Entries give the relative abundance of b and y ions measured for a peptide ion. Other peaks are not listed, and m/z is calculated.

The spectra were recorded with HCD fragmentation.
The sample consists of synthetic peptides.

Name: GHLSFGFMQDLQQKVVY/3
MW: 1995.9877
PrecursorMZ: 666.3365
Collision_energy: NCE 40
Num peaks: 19
182.0812 999 y1+
195.0876 849 b2+
281.1496 220 y2+
308.1717 410 b3+
395.2037 200 b4+
439.2049 40 b8++
503.2342 30 b9++
508.3130 60 y4+
542.2722 110 b5+
560.7477 40 b10++
599.2936 290 b6+
636.3715 30 y5+
746.3621 559 b7+
877.4025 120 b8+
1005.4611 50 b9+
1120.4880 140 b10+
1233.5721 80 b11+
1361.6307 50 b12+
1489.6892 30 b13+

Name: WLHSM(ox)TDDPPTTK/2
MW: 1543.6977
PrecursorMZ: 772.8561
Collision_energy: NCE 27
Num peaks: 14
248.1605 30 y2+
437.2296 110 b3+
446.2609 20 y4+
524.2616 10 b4+
543.3137 999 y5+
623.2744 230 y11++
658.3406 30 y6+
671.2970 20 b5+
679.8165 30 y12++
773.3676 819 y7+
887.3716 30 b7+
1002.3986 569 b8+
1108.4827 50 y10+
1245.5416 30 y11+

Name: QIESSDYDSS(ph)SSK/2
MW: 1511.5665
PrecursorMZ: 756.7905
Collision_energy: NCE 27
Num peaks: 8
242.1499 569 b2+
371.1925 260 b3+
488.1752 270 y4+
575.2073 500 y5+
968.3245 629 y8+
1055.3564 679 y9+
1142.3885 999 y10+
1271.4312 819 y11+

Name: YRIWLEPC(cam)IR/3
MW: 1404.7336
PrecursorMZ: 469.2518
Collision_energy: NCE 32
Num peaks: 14
175.1190 110 y1+
273.1469 240 y4++
288.2030 60 y2+
310.1712 60 b4++
320.1717 70 b2+
366.7132 10 b5++
433.2558 80 b3+
448.2337 160 y3+
545.2864 999 y4+
619.3351 350 b4+
674.3290 100 y5+
732.4191 260 b5+
787.4131 20 y6+
861.4617 100 b6+

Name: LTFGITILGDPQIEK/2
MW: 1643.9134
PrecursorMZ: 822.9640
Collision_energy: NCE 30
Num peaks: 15
147.1128 70 y1+
215.1390 190 b2+
276.1554 70 y2+
389.2395 90 y3+
419.2289 320 b4+
532.3130 110 b5+
614.3508 999 y5+
633.3607 90 b6+
746.4447 30 b7+
786.3992 639 y7+
899.4833 659 y8+
1012.5673 430 y9+
1113.6150 689 y10+
1226.6991 40 y11+
1283.7206 170 y12+